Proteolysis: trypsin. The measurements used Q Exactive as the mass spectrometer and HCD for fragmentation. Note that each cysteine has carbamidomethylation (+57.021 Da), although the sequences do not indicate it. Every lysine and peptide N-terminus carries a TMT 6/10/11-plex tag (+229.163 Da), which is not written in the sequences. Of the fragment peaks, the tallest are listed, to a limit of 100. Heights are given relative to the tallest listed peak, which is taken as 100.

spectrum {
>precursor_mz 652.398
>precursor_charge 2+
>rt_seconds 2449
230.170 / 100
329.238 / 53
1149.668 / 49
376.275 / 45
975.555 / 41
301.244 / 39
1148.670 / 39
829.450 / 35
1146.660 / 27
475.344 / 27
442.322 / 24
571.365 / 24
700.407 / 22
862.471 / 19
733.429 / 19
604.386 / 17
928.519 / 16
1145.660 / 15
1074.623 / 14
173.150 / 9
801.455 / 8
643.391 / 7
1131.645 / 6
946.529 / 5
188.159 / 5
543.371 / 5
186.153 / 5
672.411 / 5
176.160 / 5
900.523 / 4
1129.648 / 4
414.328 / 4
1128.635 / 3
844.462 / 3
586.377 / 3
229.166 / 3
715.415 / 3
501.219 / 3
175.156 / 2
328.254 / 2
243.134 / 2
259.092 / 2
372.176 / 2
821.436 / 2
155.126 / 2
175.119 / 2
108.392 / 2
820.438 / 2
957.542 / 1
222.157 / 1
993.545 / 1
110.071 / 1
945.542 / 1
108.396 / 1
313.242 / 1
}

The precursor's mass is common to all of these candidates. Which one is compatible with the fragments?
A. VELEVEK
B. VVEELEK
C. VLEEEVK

Candidate C.

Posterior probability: 99%
Peak labels:
whole tag: 230.170
internal LE: 243.134
internal EE: 259.092
a1+: 301.244
b1+: 329.238
internal LEE: 372.176
y1+: 376.275
a2+: 414.328
b2+: 442.322
y2+: 475.344
internal LEEE: 501.219
a3+: 543.371
b3+: 571.365
y3-H2O+: 586.377
y3+: 604.386
precursor-H2O++: 643.391
a4+: 672.411
b4+: 700.407
y4-H2O+: 715.415
y4+: 733.429
a5+: 801.455
b5+: 829.450
y5-H2O+: 844.462
y5+: 862.471
a6+: 900.523
b6+: 928.519
y6-H2O+: 957.542
y6+: 975.555